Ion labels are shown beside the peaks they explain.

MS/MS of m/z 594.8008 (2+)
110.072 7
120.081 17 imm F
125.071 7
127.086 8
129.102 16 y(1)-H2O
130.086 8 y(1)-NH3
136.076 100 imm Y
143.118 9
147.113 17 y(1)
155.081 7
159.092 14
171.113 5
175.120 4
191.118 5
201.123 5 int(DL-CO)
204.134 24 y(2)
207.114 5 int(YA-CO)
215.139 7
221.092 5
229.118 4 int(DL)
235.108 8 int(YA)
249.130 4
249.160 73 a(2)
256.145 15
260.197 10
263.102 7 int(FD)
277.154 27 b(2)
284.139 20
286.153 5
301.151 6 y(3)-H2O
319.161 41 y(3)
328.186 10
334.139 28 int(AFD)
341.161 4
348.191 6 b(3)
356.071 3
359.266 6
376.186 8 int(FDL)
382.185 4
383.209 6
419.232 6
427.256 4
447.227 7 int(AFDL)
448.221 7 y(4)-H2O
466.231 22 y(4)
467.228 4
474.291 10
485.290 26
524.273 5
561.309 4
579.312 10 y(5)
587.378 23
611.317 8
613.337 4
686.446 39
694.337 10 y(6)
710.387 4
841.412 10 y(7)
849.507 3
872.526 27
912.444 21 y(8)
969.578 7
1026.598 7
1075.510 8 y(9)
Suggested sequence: IYAFDLFN(+0.98)GK
Estimated probability: 0.99
Mods: deamidation on N8 | Theoretical neutral mass: 1187.5863 Da | Precursor mass error: +0.6 ppm | Intensity explained: 59% | Bond coverage: 9 of 9 | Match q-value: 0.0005 | Observed mass: 1187.587 Da

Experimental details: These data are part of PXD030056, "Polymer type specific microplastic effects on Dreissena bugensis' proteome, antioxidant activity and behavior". The material is from Dreissena rostriformis bugensis. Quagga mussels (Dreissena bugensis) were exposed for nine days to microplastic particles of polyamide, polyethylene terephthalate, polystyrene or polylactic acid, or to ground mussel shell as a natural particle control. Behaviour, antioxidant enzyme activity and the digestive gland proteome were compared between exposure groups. Protease: trypsin. Analysis was carried out on Q Exactive HF-X.